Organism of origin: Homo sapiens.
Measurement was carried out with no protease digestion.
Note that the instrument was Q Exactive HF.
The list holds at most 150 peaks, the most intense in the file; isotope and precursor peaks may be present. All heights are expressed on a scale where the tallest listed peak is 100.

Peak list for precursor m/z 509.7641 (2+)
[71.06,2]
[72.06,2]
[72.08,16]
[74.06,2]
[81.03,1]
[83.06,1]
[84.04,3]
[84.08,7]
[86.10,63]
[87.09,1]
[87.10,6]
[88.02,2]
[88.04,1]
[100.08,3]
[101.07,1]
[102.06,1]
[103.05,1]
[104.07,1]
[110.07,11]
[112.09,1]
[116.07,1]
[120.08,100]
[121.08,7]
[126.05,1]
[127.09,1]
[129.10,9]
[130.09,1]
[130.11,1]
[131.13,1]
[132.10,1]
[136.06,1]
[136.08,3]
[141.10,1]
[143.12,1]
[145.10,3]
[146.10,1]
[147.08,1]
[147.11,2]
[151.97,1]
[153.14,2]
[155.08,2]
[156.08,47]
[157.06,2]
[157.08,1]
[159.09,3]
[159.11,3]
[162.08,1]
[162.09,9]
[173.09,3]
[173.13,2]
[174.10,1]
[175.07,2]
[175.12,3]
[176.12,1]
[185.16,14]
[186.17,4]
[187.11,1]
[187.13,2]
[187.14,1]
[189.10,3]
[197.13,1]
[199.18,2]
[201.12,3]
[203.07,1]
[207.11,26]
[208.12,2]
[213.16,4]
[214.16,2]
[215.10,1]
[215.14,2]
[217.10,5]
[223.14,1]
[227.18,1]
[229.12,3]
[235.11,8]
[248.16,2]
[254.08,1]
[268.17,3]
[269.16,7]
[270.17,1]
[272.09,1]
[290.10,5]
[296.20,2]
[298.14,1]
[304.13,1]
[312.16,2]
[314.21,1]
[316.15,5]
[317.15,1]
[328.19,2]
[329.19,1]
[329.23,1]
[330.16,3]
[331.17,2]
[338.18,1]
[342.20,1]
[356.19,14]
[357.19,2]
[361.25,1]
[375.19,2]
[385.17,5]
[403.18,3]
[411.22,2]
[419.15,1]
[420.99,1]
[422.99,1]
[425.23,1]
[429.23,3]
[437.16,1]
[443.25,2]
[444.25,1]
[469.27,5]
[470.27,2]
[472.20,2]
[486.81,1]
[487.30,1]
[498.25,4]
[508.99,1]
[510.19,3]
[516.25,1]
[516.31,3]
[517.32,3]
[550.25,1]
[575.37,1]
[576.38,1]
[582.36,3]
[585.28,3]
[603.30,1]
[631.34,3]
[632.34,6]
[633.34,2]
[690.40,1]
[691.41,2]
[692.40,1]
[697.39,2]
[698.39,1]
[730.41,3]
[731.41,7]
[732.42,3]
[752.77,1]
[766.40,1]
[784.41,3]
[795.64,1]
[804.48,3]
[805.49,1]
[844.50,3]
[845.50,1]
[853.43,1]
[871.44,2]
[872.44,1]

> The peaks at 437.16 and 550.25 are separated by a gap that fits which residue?
Observed 113.09, residue mass 113.08, matched to leucine or isoleucine (L/I).

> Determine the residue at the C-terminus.
Histidine (H)

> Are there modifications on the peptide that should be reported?
No, nothing to report.

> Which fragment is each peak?
imm. F: 120.08
imm. L/I: 86.10
y1: 156.08
a2: 207.11
y3: 356.19
imm. H: 110.07
b2: 235.11
y2: 269.16
imm. F iso1: 121.08
imm. L/I iso1: 87.10
b2-H2O: 217.10
internal SDL: 316.15
y4: 469.27
internal SSD: 290.10
internal IS: 201.12
internal DL: 229.12
internal SSDL: 403.18
y7: 784.41
y5: 582.36
internal SDLI: 429.23
a2 iso1: 208.12
internal IS-CO: 173.13
internal LI-CO: 199.18
internal SS-H2O: 157.06
y3 iso1: 357.19
internal LIS-H2O: 296.20
y6: 697.39
y8: 871.44
internal SS: 175.07
internal LIS: 314.21
internal SD: 203.07
internal SSD-H2O: 272.09
internal SDL-H2O: 298.14
b3-H2O: 304.13
imm. D: 88.04
internal LI: 227.18
internal SS-CO: 147.08
b4: 437.16
y1 iso1: 157.08
y3-H2O: 338.18
b4-H2O: 419.15
y6 iso1: 698.39
internal DLI: 342.20
y7-H2O: 766.40
y8 iso1: 872.44
internal SDL iso1: 317.15
b5: 550.25

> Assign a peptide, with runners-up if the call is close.
FSSDLISIH
Confidence in the match: secure

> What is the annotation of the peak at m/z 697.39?
That's y6 at m/z 697.39, in other words the last 6 residues (DLISIH), charge 1+.

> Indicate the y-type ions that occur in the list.
y1, y2, y3, y4, y5, y6, y7 and y8.

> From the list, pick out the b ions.
b2, b4 and b5.

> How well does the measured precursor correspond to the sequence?
Against the calculated m/z of 509.7638, the error is +0.5 ppm.